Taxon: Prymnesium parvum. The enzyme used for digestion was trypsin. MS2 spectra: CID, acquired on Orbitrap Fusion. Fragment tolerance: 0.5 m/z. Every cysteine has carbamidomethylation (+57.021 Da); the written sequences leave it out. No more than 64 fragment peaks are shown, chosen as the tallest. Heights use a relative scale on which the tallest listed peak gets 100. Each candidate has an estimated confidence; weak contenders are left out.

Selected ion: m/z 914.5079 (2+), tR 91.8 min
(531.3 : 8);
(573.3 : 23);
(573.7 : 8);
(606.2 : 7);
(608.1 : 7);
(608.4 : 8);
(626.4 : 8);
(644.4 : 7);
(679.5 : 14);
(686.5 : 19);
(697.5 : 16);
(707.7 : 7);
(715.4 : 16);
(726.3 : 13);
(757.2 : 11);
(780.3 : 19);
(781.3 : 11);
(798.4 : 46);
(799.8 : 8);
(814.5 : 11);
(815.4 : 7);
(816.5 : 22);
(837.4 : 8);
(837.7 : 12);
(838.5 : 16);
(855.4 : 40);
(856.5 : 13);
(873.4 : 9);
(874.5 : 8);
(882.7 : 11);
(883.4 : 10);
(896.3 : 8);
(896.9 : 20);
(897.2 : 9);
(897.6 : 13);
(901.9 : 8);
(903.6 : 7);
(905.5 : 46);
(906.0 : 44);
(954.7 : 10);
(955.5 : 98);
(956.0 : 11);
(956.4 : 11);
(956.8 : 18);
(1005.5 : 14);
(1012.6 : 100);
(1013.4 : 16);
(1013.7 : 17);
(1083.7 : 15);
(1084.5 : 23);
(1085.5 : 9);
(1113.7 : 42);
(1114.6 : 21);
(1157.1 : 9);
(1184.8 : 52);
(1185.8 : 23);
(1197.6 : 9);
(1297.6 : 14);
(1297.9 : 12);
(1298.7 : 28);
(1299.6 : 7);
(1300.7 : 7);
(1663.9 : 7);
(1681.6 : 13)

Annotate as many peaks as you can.
y5 573.3, y6 +I 686.5, y9 +PTA 955.5, y10 +G 1012.6, y11 +T 1113.7, y12 +A 1184.8, y13 +L 1297.6, b6 531.3, b7 +L 644.4, b8 +A 715.4, b9 +T 816.5, b10 +G 873.4, b7-H2O 626.4, b8-H2O 697.5, b9-H2O 798.4, b10-H2O 855.4, b18-H2O 1663.9, precursor-H2O++ 905.5, b10-H2O iso1 856.5, y11 iso1 1114.6, y12 iso1 1185.8

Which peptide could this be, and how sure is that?
GSSLSVLATGPTAINQAIK
Confidence: near certain, 99%
Other possibilities: none in contention